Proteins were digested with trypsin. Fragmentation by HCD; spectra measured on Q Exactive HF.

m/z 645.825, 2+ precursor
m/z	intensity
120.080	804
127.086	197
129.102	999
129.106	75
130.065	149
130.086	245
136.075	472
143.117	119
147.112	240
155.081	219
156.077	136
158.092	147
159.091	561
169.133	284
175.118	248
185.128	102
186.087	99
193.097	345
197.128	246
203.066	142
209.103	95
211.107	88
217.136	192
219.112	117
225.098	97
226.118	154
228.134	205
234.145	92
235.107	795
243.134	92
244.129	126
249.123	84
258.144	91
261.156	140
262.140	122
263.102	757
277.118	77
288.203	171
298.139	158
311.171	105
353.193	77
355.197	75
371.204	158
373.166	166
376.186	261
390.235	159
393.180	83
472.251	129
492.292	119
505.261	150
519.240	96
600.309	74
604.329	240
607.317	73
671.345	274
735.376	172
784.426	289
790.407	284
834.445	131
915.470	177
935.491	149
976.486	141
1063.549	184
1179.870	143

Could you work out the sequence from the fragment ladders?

The precursor m/z of 645.825 at charge 2+ translates to a neutral mass of 1289.635 Da.

Here is the y series, read from the C-terminus and starting from water plus a proton (19.018):
y1 147.112: +128.094 = K
y2 234.145: +87.033 = S
y3 371.204: +137.059 = H
y4 472.251: +101.047 = T
y5 600.309: +128.058 = Q
y6 671.345: +71.036 = A
y7 784.426: +113.081 = L/I
y8 915.470: +131.044 = M
Intact peptide (MH+) less the final y ion: 375.17 = unidentified residues

Beginning at a proton (1.007), read the b ions from the N-terminus:
b2 263.102: +262.095 = a gap consistent with D + F, or M + M
b3 376.186: +113.084 = L/I

Partial sequence: [262.095]LMLAQTHSK. L is written for L/I.

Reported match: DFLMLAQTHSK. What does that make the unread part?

- DF: calculated 262.095, observed 262.095
Its calculated mass is 1289.644 Da, and the precursor gives 1289.635.

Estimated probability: 0.90
Marked peaks:
147.112 y1
234.145 y2
371.204 y3
472.251 y4
600.309 y5
671.345 y6
784.426 y7
915.470 y8
263.102 b2
376.186 b3
129.102 y1-H2O
130.086 y1-NH3
353.193 y3-H2O
235.107 a2
120.080 imm F